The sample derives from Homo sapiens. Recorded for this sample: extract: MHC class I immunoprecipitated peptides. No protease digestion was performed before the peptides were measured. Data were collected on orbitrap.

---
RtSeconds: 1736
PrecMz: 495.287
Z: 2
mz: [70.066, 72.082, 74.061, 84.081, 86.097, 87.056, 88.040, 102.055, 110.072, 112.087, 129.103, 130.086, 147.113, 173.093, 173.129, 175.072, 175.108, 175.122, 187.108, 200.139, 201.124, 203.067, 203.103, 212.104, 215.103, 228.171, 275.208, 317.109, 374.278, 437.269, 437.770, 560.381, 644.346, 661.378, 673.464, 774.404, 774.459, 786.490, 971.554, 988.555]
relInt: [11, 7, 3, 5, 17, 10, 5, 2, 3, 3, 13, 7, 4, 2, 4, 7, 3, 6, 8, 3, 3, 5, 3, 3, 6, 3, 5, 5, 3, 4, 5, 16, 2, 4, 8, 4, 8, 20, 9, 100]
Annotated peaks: 147.113 = y1 +K; 275.208 = y2 +K; 374.278 = y3 +V; 560.381 = y5 +SV; 673.464 = y6 +L; 437.770 = y8(2+) +SN; 203.067 = b2 +DS; 317.109 = b3 +N; 129.103 = y1-18; 130.086 = y1-17; 88.040 = a1; 175.072 = a2; 72.082 = V immonium; 84.081 = K-17 immonium; 86.097 = L/I immonium; 87.056 = N immonium
Match: DSNLSVVKK - 0.99
Chemical formula: C42H76N12O15
Theoretical neutral mass: 988.5553 Da
Share of listed intensity explained: 36%
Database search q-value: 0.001
Precursor neutral mass: 988.559 Da
Order taken from the database: S5-V6